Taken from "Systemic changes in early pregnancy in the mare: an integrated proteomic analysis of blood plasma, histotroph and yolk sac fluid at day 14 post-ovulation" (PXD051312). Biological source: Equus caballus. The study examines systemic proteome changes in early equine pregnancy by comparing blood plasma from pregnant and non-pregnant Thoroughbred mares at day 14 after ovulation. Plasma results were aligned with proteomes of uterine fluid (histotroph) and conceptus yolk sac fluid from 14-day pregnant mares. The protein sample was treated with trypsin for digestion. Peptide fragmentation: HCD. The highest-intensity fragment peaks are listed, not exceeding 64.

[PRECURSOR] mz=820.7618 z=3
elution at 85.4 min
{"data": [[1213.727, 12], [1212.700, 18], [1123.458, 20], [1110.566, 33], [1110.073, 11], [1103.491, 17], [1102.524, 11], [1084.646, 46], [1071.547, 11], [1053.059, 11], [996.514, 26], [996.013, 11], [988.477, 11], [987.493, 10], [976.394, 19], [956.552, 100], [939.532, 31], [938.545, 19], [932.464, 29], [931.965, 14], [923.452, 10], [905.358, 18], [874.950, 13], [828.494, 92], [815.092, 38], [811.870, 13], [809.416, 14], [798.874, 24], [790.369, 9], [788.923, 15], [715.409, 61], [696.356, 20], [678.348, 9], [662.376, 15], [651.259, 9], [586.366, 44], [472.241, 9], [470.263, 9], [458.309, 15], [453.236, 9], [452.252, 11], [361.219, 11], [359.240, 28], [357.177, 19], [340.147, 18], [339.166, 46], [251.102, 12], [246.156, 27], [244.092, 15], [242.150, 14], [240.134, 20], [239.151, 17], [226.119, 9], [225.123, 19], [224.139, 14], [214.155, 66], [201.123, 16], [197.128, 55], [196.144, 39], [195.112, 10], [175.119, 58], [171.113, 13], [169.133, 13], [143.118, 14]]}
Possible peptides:
#1 QIDLKDYEDQQKQLEQVIAR (prob. 99%)
Molecular formula: C106H174N30O37
Theoretical neutral mass: 2459.2656 Da
Error: -0.8 ppm
Cleavages seen: 14 of 19
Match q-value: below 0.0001
Observed mass: 2459.264 Da
Explained peaks:
956.552 → y8
828.494 → y7
214.155 → a2
715.409 → y6
175.119 → y1
339.166 → b3-H2O
1084.646 → y9
586.366 → y5
815.092 → precursor-NH3^3+
939.532 → y8-NH3
932.464 → y15^2+ M+1
359.240 → y3
246.156 → y2
996.514 → y16^2+ M+1
696.356 → b6-NH3
357.177 → b3
225.123 → b2-NH3
938.545 → y8-H2O
340.147 → b3-NH3
1212.700 → y10
1103.491 → b9-NH3
662.376 → y11-NH3^2+
458.309 → y4
244.092 → internal DQ
224.139 → b2-H2O
242.150 → b2
931.965 → y15^2+
996.013 → y16^2+
452.252 → b4-H2O
1110.073 → y18^2+
923.452 → y15-NH3^2+
453.236 → b4-NH3
470.263 → b4
472.241 → internal DLKD